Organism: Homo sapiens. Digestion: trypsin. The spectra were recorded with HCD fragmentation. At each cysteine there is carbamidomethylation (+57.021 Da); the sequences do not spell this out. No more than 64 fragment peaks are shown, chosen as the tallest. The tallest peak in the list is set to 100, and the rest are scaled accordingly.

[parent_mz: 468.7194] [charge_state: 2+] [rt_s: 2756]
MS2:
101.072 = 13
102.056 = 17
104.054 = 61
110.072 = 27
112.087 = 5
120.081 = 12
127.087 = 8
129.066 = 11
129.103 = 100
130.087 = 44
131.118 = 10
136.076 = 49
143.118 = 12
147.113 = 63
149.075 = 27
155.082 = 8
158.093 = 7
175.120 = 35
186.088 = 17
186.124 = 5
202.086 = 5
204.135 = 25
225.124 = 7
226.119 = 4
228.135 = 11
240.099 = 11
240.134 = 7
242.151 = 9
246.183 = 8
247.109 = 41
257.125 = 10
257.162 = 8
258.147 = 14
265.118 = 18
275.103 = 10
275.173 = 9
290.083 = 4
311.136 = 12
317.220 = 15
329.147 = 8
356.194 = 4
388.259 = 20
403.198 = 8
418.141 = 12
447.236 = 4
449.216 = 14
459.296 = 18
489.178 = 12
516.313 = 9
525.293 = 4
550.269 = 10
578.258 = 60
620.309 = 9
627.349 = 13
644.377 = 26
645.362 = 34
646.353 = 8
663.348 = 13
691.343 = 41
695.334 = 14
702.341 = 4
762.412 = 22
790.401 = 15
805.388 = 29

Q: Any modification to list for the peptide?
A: The answer is no.

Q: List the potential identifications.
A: MCEQALGK
Assignment confidence: 0.99

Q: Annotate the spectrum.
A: [(101.072, "imm Q"), (102.056, "imm E"), (104.054, "imm M"), (129.103, "y1-H2O+"), (130.087, "y1-NH3+"), (147.113, "y1+"), (186.124, "y2-H2O+"), (204.135, "y2+"), (242.151, "internal-ALG"), (311.136, "internal-EQA-H2O"), (317.220, "y3+"), (329.147, "internal-EQA"), (388.259, "y4+"), (403.198, "y7++"), (418.141, "internal-CEQ"), (489.178, "internal-CEQA"), (516.313, "y5+"), (627.349, "y6-H2O+"), (645.362, "y6+"), (805.388, "y7+")]

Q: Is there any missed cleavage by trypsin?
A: Missed cleavages: none.